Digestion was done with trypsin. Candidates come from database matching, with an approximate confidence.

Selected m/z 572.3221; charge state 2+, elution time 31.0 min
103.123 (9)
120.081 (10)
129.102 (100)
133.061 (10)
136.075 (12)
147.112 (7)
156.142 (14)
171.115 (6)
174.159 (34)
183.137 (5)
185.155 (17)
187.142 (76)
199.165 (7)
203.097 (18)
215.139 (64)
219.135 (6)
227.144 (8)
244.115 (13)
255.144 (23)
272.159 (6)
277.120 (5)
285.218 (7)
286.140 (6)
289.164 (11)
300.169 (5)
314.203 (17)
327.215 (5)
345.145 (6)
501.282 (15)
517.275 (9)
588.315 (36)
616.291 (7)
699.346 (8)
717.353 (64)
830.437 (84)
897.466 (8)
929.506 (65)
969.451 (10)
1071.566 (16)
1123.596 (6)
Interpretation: TLVIEAVENR
Conf.: 99%
Next best: none
Precursor error: +0.1 ppm; Bonds covered: 6 of 9; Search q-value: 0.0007; Observed mass: 1142.630 Da; Residues the ladder does not order: T1-L2, V7-E8, N9-R10
Ion assignments: 187.142 is a2, 215.139 is b2, 289.164 is y2, 314.203 is b3, 517.275 is y4, 588.315 is y5, 699.346 is y6-H2O, 717.353 is y6, 830.437 is y7, 929.506 is y8